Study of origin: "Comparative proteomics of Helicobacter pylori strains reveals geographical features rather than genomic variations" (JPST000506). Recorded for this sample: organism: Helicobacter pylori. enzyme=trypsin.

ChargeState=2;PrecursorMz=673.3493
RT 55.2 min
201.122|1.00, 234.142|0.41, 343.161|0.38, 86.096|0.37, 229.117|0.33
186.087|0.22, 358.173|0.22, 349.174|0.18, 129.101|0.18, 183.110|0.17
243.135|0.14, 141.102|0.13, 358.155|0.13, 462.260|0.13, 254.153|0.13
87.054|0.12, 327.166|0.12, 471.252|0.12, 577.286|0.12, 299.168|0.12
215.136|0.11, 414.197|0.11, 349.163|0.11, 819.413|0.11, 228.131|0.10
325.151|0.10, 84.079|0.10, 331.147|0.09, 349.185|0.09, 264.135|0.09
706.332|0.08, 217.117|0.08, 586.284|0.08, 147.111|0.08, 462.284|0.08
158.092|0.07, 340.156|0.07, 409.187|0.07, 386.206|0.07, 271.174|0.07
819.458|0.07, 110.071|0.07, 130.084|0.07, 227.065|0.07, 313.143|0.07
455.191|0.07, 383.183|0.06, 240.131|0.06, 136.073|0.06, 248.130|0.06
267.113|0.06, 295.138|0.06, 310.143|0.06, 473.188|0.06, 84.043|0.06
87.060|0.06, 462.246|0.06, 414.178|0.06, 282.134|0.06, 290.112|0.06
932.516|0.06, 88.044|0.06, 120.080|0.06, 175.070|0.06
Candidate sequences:
- DLNAILEDLN(deam)SK [almost certain]
PTMs: deamidation on N10; Elemental formula: C57H96N14O23; Monoisotopic mass: 1344.6773 Da; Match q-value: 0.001; Observed mass: 1344.684 Da
Peak labels:
201.122|1.00 "a2", 234.142|0.41 "y2", 343.161|0.38 "b3", 86.096|0.37 "immonium L/I", 229.117|0.33 "b2"
186.087|0.22 "internal-NA", 358.173|0.22 "?", 349.174|0.18 "y3", 129.101|0.18 "y1-H2O", 183.110|0.17 "?"
243.135|0.14 "internal-LE", 141.102|0.13 "?", 358.155|0.13 "?", 462.260|0.13 "y4", 254.153|0.13 "?"
87.054|0.12 "immonium N", 327.166|0.12 "?", 471.252|0.12 "internal-ILED", 577.286|0.12 "y5", 299.168|0.12 "internal-LNA"
215.136|0.11 "internal-LE-CO", 414.197|0.11 "b4", 349.163|0.11 "?", 819.413|0.11 "y7", 228.131|0.10 "internal-LN"
325.151|0.10 "b3-H2O", 84.079|0.10 "immonium K-NH3", 331.147|0.09 "?", 349.185|0.09 "?", 264.135|0.09 "?"
706.332|0.08 "y6", 217.117|0.08 "y2-NH3", 586.284|0.08 "?", 147.111|0.08 "y1", 462.284|0.08 "?"
158.092|0.07 "internal-NA-CO", 340.156|0.07 "?", 409.187|0.07 "?", 386.206|0.07 "a4", 271.174|0.07 "?"
819.458|0.07 "?", 110.071|0.07 "?", 130.084|0.07 "y1-NH3", 227.065|0.07 "?", 313.143|0.07 "?"
455.191|0.07 "?", 383.183|0.06 "?", 240.131|0.06 "?", 136.073|0.06 "?", 248.130|0.06 "?"
267.113|0.06 "?", 295.138|0.06 "?", 310.143|0.06 "?", 473.188|0.06 "internal-EDLN(deam)", 84.043|0.06 "immonium E-H2O"
87.060|0.06 "?", 462.246|0.06 "?", 414.178|0.06 "?", 282.134|0.06 "?", 290.112|0.06 "?"
932.516|0.06 "y8", 88.044|0.06 "?", 120.080|0.06 "?", 175.070|0.06 "?"